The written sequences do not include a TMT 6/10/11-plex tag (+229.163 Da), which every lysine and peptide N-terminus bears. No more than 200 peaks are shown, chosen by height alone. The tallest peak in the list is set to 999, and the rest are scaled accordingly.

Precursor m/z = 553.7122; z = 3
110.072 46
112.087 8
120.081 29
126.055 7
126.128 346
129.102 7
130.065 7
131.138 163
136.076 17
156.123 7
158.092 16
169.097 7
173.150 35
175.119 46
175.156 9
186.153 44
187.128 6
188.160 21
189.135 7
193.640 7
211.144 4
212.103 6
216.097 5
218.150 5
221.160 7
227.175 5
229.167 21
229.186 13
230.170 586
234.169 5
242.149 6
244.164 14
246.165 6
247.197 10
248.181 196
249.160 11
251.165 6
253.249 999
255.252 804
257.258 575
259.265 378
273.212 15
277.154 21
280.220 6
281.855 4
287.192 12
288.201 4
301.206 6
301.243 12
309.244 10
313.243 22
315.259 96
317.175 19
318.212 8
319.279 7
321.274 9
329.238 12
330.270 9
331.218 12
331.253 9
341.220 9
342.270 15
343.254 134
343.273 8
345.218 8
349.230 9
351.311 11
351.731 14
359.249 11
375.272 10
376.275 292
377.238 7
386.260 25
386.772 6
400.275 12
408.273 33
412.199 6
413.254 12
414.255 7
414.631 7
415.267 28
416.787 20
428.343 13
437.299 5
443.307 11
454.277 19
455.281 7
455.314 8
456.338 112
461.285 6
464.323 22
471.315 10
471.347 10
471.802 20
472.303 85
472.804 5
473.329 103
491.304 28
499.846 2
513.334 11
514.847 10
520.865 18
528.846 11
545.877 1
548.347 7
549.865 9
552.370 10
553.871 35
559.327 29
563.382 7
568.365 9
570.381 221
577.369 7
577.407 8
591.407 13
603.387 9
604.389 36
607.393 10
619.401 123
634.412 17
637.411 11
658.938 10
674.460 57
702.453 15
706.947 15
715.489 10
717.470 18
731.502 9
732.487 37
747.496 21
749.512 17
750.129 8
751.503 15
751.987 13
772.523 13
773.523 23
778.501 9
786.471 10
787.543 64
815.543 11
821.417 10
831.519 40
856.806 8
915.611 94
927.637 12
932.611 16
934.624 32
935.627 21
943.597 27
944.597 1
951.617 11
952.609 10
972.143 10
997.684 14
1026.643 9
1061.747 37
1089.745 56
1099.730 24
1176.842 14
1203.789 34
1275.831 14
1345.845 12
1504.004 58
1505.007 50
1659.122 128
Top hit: ILYIKPPK 99%
Molecular formula: C73[13C]12H142N13[15N]3O16
Calculated monoisotopic mass: 1658.1103 Da
Bonds covered: 7 of 7
Organism: Pisum sativum
Assignments: 126.128 = reporter, 131.138 = reporter, 136.076 = imm. Y, 230.170 = intact tag, 315.259 = a(1), 343.254 = b(1), 359.249 = y(1)-NH3, 376.275 = y(1), 428.343 = a(2), 456.338 = b(2), 464.323 = y(4)++, 473.329 = y(2), 520.865 = y(5)++, 552.370 = y(3)-H2O, 570.381 = y(3), 591.407 = a(3), 619.401 = b(3), 658.938 = y(7)++, 732.487 = b(4), 927.637 = y(4), 1061.747 = a(5), 1089.745 = b(5), 1203.789 = y(6), 1659.122 = p

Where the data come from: The origin of the sample is Lathyrus oleraceus subsp. oleraceus. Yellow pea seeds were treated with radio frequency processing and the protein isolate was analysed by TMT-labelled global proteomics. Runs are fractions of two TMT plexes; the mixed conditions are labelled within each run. Sample details: material: seed protein isolate. Digested with trypsin. The mass spectrometer used for acquisition was Q Exactive.